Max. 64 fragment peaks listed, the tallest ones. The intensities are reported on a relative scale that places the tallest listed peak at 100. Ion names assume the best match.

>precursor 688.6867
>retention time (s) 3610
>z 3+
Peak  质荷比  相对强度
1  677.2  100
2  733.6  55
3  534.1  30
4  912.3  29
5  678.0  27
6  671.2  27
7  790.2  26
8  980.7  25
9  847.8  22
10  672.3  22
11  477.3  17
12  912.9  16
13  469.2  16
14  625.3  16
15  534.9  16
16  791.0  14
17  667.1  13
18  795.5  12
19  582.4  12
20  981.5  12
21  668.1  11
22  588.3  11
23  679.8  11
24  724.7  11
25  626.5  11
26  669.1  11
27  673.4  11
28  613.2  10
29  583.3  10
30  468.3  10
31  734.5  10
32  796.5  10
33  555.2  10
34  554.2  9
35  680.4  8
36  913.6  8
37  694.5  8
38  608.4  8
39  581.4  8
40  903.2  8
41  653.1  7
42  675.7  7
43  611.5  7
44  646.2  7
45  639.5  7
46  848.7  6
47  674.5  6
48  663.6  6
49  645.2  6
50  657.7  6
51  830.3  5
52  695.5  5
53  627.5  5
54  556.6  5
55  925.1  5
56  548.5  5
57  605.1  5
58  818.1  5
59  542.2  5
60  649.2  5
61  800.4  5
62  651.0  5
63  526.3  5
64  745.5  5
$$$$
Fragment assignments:
y4: 526.3
y5 +V: 625.3
y7 +GL: 795.5
y9 +GQ: 980.7
y10²⁺ +N(deam): 548.5
y11²⁺ +E: 613.2
y12²⁺ +K: 677.2
y13²⁺ +I: 733.6
y14²⁺ +I: 790.2
y15²⁺ +D: 847.8
y16²⁺ +E: 912.3
b4-H2O: 468.3
b5-H2O: 581.4
b5-NH3: 582.4
b6-H2O: 694.5
b9-H2O²⁺: 534.1
y9 M+1: 981.5
Top candidate: QIEDIIKEN(deam)GQGLVESYK
Conf.: 75%
Competing matches: QIEDIIKENGQ(deam)GLVESYK, 15%
The peaks do not settle the modification site.

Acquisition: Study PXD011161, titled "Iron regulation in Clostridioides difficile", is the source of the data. Species of origin: Clostridioides difficile 050-P50-2011. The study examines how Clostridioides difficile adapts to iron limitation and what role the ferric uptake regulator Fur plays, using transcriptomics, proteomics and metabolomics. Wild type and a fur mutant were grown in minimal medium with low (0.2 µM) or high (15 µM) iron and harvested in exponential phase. The sample: material: cells (cytoplasmic proteome); genotype: wild type; treatment: low iron; dose: 0.2 µM iron; time: exponential growth phase; medium: Clostridium difficile minimal medium (CDMM). Digest: trypsin. The mass spectrometer used was LTQ Orbitrap Elite, with CID as the fragmentation method. Fragments were measured at unit resolution, so match them within 0.5 m/z.